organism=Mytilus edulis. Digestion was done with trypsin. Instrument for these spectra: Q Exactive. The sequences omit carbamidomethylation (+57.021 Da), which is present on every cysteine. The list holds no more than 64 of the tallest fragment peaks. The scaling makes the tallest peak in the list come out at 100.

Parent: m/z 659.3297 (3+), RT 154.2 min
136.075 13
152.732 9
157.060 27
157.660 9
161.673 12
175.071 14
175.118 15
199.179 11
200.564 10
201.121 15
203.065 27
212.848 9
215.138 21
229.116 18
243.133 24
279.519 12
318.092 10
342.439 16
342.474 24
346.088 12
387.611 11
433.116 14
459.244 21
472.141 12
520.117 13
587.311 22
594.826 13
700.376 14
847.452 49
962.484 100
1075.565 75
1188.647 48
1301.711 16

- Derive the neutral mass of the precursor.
  The value is 1974.967 Da, the product of (m/z − 1.00728) and 3.

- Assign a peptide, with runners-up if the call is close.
  SDDDIEILLDFIQHFR
P(correct): 99%

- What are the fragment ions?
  {"962.484": "y7", "1075.565": "y8", "847.452": "y6", "1188.647": "y9", "203.065": "b2", "243.133": "internal IE", "587.311": "y4", "459.244": "y3", "215.138": "internal IE-28", "229.116": "internal DI", "1301.711": "y10", "201.121": "internal DI-28", "175.118": "y1", "700.376": "y5", "175.071": "a2", "433.116": "b4", "594.826": "y9^2+", "346.088": "internal DDD", "318.092": "b3"}

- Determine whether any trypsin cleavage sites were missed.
  Missed sites: 0.

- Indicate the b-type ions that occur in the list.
  b2, b3 and b4.

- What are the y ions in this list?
  y1, y3, y4, y5, y6, y7, y8, y9 and y10.

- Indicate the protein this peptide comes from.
  RAPGEF2 (MEDL_36298, A0A8S3SMP0), residues 316 to 331 (other genes whose proteins hold it: 1).